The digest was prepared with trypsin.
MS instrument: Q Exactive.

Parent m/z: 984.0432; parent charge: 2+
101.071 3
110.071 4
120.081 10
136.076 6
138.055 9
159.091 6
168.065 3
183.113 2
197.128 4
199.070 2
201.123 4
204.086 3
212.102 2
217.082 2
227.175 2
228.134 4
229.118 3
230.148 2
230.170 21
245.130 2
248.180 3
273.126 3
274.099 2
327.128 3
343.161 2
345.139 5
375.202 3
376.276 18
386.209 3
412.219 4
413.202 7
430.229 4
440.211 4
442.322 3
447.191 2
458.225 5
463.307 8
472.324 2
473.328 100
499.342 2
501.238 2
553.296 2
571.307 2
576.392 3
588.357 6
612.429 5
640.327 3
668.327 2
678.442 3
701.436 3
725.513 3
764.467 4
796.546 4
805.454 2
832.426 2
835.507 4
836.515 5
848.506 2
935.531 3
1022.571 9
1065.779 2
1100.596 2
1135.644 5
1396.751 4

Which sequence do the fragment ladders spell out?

The precursor has m/z 984.0432 and charge 2+, which gives a neutral mass of 1966.072 Da.

Starting from water plus a proton (19.018), the y series reads from the C-terminus:
y1 376.276: +357.258 = K(+229.16)
y2 473.328: +97.052 = P
y3 588.357: +115.029 = D
y4 701.436: +113.079 = L/I
y5 848.506: +147.070 = F
y6 935.531: +87.025 = S
y7 1022.571: +87.040 = S
y8 1135.644: +113.073 = L/I
y10 1396.751: +261.107 = tentatively F + N, order unknown
Subtract the last y ion from the whole peptide (MH+): 570.33 = residues not identified by this step

b series from the N-terminal end, starting value H+ (1.007):
b 345.139: +344.132 = residues not identified by this step
b 458.225: +113.086 = L/I
b 571.307: +113.082 = L/I
b 832.426: +261.119 = tentatively F + N, order unknown

Sequence with mass gaps: [344.132 Da]LL[261.119 Da]LSSFLDPK[+229.1629]. L is written for L/I.

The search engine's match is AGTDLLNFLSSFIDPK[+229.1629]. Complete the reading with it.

The gap of 344.132 is AGTD, calculated 344.133.
The gap of 261.119 is NF, calculated 261.111.
The peptide's calculated mass is 1966.061 Da.

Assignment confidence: confident
Fragment assignments:
473.328 y_2
230.170 whole tag
376.276 y_1
120.081 imm F
1022.571 y_7
588.357 y_3
345.139 b_4
1135.644 y_8
458.225 b_5
440.211 b_5-18
430.229 a_5
228.134 int. LN
1396.751 y_10
201.123 int. LS
935.531 y_6
701.436 y_4
327.128 b_4-18
375.202 int. LNF
229.118 int. DL
101.071 a_2
668.327 b_7-17
571.307 b_6
217.082 int. TD
832.426 b_8
553.296 b_6-18
848.506 y_5
212.102 b_3-18
183.113 int. LS-18
199.070 int. TD-18
227.175 int. LL